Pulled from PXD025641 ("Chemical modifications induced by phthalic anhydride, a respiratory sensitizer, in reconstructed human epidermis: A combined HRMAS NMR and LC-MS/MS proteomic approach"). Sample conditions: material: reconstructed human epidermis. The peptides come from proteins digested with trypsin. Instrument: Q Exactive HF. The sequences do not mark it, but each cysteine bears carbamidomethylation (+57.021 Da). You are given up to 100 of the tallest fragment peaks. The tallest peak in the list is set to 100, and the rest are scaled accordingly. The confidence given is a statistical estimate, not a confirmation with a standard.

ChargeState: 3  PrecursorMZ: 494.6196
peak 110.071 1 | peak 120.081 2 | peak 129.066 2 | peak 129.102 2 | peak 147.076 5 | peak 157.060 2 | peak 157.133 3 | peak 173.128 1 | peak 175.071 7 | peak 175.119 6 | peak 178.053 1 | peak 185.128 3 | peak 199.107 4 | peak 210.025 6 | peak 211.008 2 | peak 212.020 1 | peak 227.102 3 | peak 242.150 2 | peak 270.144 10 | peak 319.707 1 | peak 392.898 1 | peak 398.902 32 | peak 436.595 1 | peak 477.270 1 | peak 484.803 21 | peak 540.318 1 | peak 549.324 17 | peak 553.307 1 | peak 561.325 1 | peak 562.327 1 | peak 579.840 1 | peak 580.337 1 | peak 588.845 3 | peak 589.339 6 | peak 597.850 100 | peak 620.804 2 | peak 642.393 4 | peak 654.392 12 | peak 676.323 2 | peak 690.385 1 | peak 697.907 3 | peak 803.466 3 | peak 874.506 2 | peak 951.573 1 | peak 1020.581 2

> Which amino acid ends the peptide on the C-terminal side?
Arginine, symbol R.

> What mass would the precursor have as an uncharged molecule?
Taking the proton mass 1.00728 off the m/z and then multiplying by 3 gives 1480.837 Da.

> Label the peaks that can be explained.
175.119: y1 +R | 642.393: y6 | 484.803: y9++ +GIR | 549.324: y10++ +E | 597.850: y11++ +P | 398.902: y11+++ | 654.392: y12++ +L | 436.595: y12+++ | 697.907: y13++ +S | 175.071: b2 +SS | 951.573: y9-NH3 | 540.318: y10-H2O++ | 588.845: y11-H2O++ | 589.339: y11-NH3++ | 157.060: b2-H2O | 270.144: b3-H2O | 147.076: a2 | 199.107: internal PE-CO | 227.102: internal PE | 553.307: internal PEGIR

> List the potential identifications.
SSLPEGIRPGTVLR
Confidence: almost certain, 99%
Competing matches: none found